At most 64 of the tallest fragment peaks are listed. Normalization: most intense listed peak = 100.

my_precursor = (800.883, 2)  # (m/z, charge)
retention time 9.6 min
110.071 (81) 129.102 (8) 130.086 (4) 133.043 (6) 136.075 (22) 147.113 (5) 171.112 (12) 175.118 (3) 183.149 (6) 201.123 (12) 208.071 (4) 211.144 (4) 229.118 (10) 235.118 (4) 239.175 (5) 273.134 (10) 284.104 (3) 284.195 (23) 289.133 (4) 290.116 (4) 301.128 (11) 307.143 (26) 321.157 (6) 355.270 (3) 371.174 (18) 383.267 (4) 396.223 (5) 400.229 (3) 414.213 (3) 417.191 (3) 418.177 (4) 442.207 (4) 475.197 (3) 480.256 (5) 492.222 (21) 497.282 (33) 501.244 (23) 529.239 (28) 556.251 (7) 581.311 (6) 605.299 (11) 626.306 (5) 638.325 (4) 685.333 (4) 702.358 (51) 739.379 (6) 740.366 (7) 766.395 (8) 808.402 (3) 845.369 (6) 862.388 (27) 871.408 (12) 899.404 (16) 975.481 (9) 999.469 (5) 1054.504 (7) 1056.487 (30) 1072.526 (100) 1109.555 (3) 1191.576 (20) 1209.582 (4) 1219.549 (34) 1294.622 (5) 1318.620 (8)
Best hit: DLYHPIC[Carbamidomethyl]PLGQC[Carbamidomethyl]K
Probability correct: 99%
Monoisotopic mass: 1599.7538 Da; Bond coverage: 9 of 12; Measured neutral mass: 1599.751 Da; Order taken from the database: D1-L2, P8-L9, G10-Q11
Ions assigned:
y1	147.113
y2	307.143
y4	492.222
y6	702.358
y7	862.388
y8	975.481
y9	1072.526
y10	1209.582
b2	229.118
b4	529.239
b6	739.379
b7	899.404
b11	1294.622
y1-H2O	129.102
y1-NH3	130.086
y2-H2O	289.133
y2-NH3	290.116
y3-H2O	417.191
y3-NH3	418.177
y4-NH3	475.197
y6-NH3	685.333
y7-NH3	845.369
a2	201.123
a4	501.244
a7	871.408
internal LG	171.112
internal PI-CO	183.149
internal PI	211.144
internal HP	235.118
internal YH-CO	273.134
internal YH	301.128
internal PIC[Carbamidomethyl]	371.174
internal PLGQ	396.223
internal LYH	414.213
internal PLGQC[Carbamidomethyl]	556.251
internal PIC[Carbamidomethyl]PL	581.311
H immonium	110.071
C(cam) immonium	133.043
Y immonium	136.075

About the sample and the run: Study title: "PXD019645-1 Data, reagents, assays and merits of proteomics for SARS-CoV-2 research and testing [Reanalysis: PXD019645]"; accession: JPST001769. Proteins were proteolysed with trypsin. Instrument for these spectra: Orbitrap Fusion Lumos.